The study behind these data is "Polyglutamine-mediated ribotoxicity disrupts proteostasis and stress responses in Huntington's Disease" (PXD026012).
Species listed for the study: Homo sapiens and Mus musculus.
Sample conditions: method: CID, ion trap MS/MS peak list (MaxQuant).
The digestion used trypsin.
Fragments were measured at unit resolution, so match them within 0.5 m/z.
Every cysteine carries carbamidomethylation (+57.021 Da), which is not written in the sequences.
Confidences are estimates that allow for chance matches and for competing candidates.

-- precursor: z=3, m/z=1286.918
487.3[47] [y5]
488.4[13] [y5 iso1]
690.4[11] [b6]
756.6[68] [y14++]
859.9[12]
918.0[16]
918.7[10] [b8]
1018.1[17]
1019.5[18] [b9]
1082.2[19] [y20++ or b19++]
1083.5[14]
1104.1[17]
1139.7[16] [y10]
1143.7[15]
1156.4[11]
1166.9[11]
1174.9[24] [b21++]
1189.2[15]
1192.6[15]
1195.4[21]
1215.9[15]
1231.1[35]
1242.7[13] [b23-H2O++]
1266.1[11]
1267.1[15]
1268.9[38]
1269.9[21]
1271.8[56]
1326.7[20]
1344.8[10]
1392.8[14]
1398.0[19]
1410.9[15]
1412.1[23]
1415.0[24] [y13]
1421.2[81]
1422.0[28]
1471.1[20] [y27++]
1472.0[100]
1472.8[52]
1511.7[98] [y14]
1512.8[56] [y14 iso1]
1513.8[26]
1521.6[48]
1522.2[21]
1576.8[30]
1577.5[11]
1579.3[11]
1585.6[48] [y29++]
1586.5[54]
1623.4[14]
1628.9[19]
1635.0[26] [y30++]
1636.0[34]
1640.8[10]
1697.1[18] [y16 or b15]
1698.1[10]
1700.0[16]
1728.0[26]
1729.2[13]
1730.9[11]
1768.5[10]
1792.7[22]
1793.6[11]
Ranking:
  IYEGQVEVTGDEYNVESIDGQPGAFTCYLDAGLAR + a sodium ion in place of a proton (+21.982 Da) (site open) 40%
  none of these 60%
Measured neutral mass: 3857.732 Da